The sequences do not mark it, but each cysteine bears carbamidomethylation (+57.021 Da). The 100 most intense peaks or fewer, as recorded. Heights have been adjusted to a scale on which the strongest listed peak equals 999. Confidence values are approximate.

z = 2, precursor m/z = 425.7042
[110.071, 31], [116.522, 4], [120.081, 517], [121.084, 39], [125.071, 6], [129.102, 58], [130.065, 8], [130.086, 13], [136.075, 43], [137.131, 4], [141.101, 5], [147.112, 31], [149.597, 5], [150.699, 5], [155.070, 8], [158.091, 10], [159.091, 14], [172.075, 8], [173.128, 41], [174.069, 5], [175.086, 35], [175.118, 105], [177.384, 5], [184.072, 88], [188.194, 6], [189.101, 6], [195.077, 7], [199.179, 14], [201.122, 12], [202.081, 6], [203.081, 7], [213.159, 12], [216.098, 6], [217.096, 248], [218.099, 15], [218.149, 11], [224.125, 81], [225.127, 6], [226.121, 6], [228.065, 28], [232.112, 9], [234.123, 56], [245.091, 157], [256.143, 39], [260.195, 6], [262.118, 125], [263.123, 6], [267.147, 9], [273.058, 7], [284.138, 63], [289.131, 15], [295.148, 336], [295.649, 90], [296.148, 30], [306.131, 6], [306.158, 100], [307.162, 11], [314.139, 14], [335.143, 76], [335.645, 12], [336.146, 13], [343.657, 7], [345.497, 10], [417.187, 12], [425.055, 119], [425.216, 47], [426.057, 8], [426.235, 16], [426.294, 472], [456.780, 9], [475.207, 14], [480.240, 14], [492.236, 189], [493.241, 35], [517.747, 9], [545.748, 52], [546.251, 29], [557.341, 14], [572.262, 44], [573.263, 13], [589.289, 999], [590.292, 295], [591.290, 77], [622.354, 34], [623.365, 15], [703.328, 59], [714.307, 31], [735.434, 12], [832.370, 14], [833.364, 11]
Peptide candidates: {"FNPWMR": "99%"}
Taxon: Homo sapiens
Neutral mass: 849.394 Da
Labelled peaks:
- 120.081: imm F
- 121.084: imm F isotope
- 158.091: y1-NH3
- 159.091: imm W
- 175.118: y1
- 234.123: a2
- 245.091: b2-NH3
- 256.143: int. PW-CO
- 262.118: b2
- 263.123: b2 isotope
- 284.138: int. PW
- 289.131: y2-NH3
- 295.148: y4(2+)
- 295.649: y4(2+) isotope
- 296.148: y4(2+) 2nd isotope
- 306.158: y2
- 307.162: y2 isotope
- 343.657: y5-NH3(2+)
- 417.187: p-NH3(2+)
- 475.207: y3-NH3
- 492.236: y3
- 493.241: y3 isotope
- 572.262: y4-NH3
- 573.263: y4-NH3 isotope
- 589.289: y4
- 590.292: y4 isotope
- 591.290: y4 2nd isotope
- 703.328: y5

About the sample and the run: organism=Homo sapiens. Peptide fragmentation: HCD.